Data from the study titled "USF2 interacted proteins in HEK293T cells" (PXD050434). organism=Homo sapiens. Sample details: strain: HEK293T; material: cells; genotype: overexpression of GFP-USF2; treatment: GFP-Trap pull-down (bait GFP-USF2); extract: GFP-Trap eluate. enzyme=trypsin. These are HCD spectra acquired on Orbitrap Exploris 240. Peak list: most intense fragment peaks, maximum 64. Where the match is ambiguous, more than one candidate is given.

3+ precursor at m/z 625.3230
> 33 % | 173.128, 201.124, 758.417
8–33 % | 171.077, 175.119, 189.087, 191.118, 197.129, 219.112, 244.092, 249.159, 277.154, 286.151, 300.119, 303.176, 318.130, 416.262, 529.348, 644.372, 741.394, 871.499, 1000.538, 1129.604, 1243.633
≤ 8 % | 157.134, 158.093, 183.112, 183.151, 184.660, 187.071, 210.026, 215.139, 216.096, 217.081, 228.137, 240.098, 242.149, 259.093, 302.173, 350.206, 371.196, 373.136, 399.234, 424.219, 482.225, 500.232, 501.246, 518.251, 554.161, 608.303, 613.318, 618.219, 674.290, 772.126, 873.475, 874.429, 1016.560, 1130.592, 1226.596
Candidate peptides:
* SITSELNEELNDLIQR (0.99)
Chemical formula: C78H132N22O31 | Precursor mass error: +2.3 ppm | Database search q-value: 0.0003 | Source protein: Pericentriolar material 1 protein (PCM1, Q15154) | Position in protein: 333-348 | Taxon: Homo sapiens | Measured neutral mass: 1872.947 Da | Peptide ends: one end was not made by the enzyme | Residues the ladder does not order: S1-I2, S4-E5, N7-E8
Fragment matches:
| m/z | ion |
|---|---|
| 158.09 | y1-NH3 |
| 171.08 | internal-TS-H2O |
| 173.13 | a2 |
| 175.12 | y1 |
| 183.11 | b2-H2O |
| 189.09 | internal-TS |
| 197.13 | internal-IT-H2O |
| 201.12 | b2 |
| 215.14 | internal-IT |
| 216.10 | internal-NE-CO |
| 217.08 | internal-SE |
| 228.14 | internal-LN |
| 242.15 | internal-IQ |
| 244.09 | internal-NE |
| 259.09 | internal-EE |
| 286.15 | y2-NH3 |
| 300.12 | internal-TSE-H2O |
| 302.17 | b3 |
| 303.18 | y2 |
| 318.13 | internal-TSE |
| 371.20 | b4-H2O |
| 373.14 | internal-NEE |
| 399.23 | y3-NH3 |
| 416.26 | y3 |
| 500.23 | b5-H2O |
| 518.25 | b5 |
| 529.35 | y4 |
| 613.32 | b6-H2O |
| 644.37 | y5 |
| 741.39 | y6-NH3 |
| 758.42 | y6 |
| 871.50 | y7 |
| 874.43 | b8 |
| 1000.54 | y8 |
| 1226.60 | y10-NH3 |
| 1243.63 | y10 |